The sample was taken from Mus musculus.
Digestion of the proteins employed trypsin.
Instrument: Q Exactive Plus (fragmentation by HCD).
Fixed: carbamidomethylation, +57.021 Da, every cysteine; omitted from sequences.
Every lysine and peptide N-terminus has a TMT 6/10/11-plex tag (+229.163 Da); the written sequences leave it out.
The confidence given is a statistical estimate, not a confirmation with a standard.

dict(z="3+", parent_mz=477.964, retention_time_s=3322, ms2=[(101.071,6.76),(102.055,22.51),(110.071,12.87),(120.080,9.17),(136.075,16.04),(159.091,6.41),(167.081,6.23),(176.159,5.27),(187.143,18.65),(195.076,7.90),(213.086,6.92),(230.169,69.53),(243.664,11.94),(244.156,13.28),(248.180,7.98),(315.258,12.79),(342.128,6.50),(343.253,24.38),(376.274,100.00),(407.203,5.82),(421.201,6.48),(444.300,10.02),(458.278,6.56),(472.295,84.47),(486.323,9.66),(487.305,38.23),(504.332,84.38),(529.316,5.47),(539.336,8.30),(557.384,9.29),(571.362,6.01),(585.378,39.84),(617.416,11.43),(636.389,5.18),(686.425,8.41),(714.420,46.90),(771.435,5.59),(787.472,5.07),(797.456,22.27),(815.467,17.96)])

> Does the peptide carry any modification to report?
None to report.

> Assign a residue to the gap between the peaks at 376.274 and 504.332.
The peaks are 128.058 apart, matching glutamine (Q) with residue mass 128.059.

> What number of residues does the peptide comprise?
Residues: 8.

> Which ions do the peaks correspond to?
376.27 is y1 | 504.33 is y2 | 617.42 is y3 | 343.25 is b1 | 472.30 is b2 | 585.38 is b3 | 714.42 is b4 | 815.47 is b5 | 486.32 is y2-H2O | 487.31 is y2-NH3 | 244.16 is y2-NH3++ | 797.46 is b5-H2O | 315.26 is a1 | 444.30 is a2 | 557.38 is a3 | 686.43 is a4 | 787.47 is a5 | 101.07 is Q immonium | 102.06 is E immonium | 230.17 is whole tag

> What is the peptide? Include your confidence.
IEIETLQK (confident, 99%)

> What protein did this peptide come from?
DnaJ homolog subfamily C member 1 (Dnajc1, Q61712), residues 263 to 270.

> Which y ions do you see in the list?
y1, y2 and y3.

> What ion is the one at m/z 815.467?
m/z: 815.467 | Ion: b5 | Description: the first 5 residues (IEIET), charge 1+

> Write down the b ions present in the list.
b1, b2, b3, b4 and b5.